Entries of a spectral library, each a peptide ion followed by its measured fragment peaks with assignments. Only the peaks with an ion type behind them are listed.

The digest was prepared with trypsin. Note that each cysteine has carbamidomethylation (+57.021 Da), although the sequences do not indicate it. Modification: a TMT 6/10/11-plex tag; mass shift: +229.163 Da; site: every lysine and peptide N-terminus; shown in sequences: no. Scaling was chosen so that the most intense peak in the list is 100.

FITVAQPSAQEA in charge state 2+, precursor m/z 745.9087
200.102 19 internal AQ
201.088 15 y2-H2O
287.132 9 internal SAQ
377.233 8 b1
585.256 10 y6-NH3
591.367 20 b3
602.275 36 y6
690.436 45 b4
761.471 49 b5
861.535 21 a6
889.531 100 b6
Certainty: 99%

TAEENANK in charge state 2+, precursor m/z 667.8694
230.171 91 tag ion
303.220 32 a1
331.218 68 b1
490.315 27 y2
659.363 82 parent-NH3++
660.335 61 b4
774.381 24 b5
845.410 37 b6
933.488 24 y6
959.461 24 b7
1004.516 100 y7
Certainty: 99%